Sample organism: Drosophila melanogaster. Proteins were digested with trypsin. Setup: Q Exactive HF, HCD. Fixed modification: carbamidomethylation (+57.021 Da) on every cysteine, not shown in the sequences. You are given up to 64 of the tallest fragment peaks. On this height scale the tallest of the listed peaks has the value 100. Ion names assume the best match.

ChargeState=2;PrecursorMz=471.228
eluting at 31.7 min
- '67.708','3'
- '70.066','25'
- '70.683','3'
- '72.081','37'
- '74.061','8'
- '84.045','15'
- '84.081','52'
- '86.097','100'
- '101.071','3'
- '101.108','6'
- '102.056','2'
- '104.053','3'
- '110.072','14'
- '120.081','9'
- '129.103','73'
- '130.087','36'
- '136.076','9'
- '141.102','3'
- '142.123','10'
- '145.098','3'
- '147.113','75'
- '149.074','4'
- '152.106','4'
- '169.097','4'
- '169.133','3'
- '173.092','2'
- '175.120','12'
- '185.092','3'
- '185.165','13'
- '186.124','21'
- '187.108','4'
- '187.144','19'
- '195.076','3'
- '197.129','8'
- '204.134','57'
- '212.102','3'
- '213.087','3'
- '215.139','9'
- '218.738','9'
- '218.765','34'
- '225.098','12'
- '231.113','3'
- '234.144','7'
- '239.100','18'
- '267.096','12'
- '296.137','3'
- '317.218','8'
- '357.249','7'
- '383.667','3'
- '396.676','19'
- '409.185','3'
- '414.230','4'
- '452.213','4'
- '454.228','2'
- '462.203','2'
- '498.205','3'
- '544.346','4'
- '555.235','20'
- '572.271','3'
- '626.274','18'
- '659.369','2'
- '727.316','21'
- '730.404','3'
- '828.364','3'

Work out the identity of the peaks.
imm. L/I 86.097; y6 727.316; y4 555.235; a2 187.144; y5 626.274; y1 175.120; b2 215.139; imm. Y 136.076; b2-H2O 197.129; imm. T 74.061; y7 828.364; y3 498.205

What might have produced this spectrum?
LTTAGCYR
Probability correct: 99%

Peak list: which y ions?
y1, y3, y4, y5, y6 and y7.